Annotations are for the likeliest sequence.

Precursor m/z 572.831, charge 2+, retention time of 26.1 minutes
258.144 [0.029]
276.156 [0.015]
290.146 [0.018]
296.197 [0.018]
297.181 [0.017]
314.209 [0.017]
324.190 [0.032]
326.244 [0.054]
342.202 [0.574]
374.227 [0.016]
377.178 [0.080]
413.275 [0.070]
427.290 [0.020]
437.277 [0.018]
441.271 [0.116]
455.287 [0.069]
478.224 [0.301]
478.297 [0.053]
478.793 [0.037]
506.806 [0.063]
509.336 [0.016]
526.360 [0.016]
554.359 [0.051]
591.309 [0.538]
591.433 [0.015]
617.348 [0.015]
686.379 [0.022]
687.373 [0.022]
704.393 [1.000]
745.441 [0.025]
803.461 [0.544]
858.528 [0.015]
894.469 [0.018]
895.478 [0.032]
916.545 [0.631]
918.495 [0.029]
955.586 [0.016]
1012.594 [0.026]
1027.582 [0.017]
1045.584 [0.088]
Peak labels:
- y2 +DR, 290.146
- y3 +S, 377.178
- y4 +T, 478.224
- y5 +L, 591.309
- y6 +L, 704.393
- y7 +V, 803.461
- y8 +L, 916.545
- y9 +E, 1045.584
- b3 +VEL, 342.202
- b4 +V, 441.271
- b5 +L, 554.359
- y6-18, 686.379
- y6-17, 687.373
- y9-18, 1027.582
- b3-18, 324.190
- a3, 314.209
- a4, 413.275
- a5, 526.360
- internal LVL, 326.244
- internal VLLT, 427.290
- internal ELVL, 455.287
Likeliest peptide: VELVLLTSDR - firm, 99%
Modified residues: none
Molecular formula: C50H89N13O17
Monoisotopic mass: 1143.6499 Da
Protein: ATP synthase gamma chain (atpG, Q1CX34)
Protein positions: 78-87
Measured neutral mass: 1143.647 Da
Order not shown by the fragments: D9-R10

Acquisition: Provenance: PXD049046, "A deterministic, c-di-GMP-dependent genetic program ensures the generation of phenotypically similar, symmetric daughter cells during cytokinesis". Source species: Myxococcus xanthus. Experimental condition: material: cells; treatment: biotin 100 µM and cephalexin 35 µg/ml; time: 4 h; medium: 1% CTT liquid medium; extract: streptavidin enrichment of biotinylated proteins, on-bead tryptic digest. Cleavage enzyme: trypsin. Precursors were fragmented using HCD; instrument: Orbitrap Exploris 480.